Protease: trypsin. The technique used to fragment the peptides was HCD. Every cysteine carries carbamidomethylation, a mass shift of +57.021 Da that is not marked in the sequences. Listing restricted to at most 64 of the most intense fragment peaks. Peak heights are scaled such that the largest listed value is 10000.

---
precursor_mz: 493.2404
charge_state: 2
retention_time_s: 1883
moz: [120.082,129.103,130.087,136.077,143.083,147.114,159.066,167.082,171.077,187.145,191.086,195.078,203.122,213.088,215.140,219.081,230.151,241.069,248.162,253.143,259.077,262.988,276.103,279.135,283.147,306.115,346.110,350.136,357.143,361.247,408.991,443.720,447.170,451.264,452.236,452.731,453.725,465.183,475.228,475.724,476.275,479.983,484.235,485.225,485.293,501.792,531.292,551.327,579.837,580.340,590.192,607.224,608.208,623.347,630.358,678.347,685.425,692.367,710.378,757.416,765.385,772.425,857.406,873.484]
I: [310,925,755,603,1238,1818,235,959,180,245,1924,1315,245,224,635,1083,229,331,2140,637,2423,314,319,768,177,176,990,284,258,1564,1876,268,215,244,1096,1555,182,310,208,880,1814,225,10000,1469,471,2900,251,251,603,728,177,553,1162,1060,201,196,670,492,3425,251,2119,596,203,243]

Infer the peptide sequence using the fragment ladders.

A precursor at m/z 493.2404 with charge 2+ means a neutral mass of 984.466 Da.

y ions, from the C-terminus, starting at water plus a proton (19.018):
y1 147.114: +128.096 = K
y2 248.162: +101.048 = T
y3 361.247: +113.085 = L/I
y4 476.275: +115.028 = D
y5 623.347: +147.072 = F
y6 710.378: +87.031 = S
y7 857.406: +147.028 = M(+15.99)
Whole peptide (MH+) minus the last y ion: 128.07 = Q

The matching sequence is QM[Oxidation]SFDLTK, which has a calculated mass of 984.459 Da. The masses do not tell L from I, so that choice is not read from the ladders.

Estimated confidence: 99%
Peaks accounted for: 147.11 is y1 | 248.16 is y2 | 361.25 is y3 | 476.28 is y4 | 623.35 is y5 | 710.38 is y6 | 857.41 is y7 | 276.10 is b2 | 129.10 is y1-H2O | 130.09 is y1-NH3 | 230.15 is y2-H2O | 692.37 is y6-H2O | 259.08 is b2-NH3 | 346.11 is b3-NH3 | 607.22 is b5-H2O | 608.21 is b5-NH3 | 484.24 is parent-H2O(2+) | 187.15 is int. LT-CO | 215.14 is int. LT | 350.14 is int. SFD | 120.08 is immonium F